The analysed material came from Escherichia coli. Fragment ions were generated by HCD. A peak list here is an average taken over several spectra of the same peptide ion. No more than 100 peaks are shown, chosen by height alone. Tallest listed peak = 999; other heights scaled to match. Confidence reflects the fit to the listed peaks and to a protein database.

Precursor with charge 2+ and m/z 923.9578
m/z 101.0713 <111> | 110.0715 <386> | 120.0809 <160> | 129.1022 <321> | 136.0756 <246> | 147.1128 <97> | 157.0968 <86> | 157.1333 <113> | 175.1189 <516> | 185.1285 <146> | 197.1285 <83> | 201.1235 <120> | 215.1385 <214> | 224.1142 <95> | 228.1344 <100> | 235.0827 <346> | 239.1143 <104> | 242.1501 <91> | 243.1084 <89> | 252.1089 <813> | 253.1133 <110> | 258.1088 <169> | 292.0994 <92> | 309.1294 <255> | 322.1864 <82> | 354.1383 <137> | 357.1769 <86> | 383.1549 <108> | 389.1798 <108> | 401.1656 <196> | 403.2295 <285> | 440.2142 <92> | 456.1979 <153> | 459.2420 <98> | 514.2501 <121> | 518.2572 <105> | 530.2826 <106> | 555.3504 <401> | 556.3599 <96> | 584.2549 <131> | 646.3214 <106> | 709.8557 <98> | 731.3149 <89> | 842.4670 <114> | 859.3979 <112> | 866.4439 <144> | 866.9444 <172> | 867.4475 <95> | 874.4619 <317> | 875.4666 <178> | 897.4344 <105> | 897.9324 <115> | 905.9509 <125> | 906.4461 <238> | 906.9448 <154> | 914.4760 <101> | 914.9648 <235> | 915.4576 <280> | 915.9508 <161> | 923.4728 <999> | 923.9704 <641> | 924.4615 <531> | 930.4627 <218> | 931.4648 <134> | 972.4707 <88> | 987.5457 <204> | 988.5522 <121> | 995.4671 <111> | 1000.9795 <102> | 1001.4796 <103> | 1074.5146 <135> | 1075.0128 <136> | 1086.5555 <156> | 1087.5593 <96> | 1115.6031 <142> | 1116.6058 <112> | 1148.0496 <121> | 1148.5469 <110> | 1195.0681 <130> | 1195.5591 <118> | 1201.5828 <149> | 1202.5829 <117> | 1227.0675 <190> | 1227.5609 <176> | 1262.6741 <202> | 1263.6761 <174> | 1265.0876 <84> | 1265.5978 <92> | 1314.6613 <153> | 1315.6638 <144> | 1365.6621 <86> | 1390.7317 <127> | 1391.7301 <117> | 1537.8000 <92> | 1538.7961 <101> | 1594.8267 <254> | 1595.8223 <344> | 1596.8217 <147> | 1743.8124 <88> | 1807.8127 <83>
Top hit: NHGFQ(+0.98)FQLGSVIDIDR, probability 0.75; NHGFQFQ(+0.98)LGSVIDIDR, probability 0.15; N(+0.98)HGFQFQLGSVIDIDR, probability 0.05
The doubt is over which residue is modified.
Fragment matches, taking the likeliest candidate:
m/z 101.0713: Imm-Q
m/z 110.0715: Imm-H
m/z 120.0809: Imm-F
m/z 175.1189: y1
m/z 224.1142: a2
m/z 235.0827: b2-NH3
m/z 252.1089: b2
m/z 253.1133: b2+i
m/z 309.1294: b3
m/z 403.2295: y3
m/z 456.1979: b4
m/z 518.2572: y4
m/z 874.4619: y8
m/z 875.4666: y8+i
m/z 987.5457: y9
m/z 988.5522: y9+i
m/z 1115.6031: y10
m/z 1116.6058: y10+i
m/z 1262.6741: y11
m/z 1263.6761: y11+i
m/z 1538.7961: y13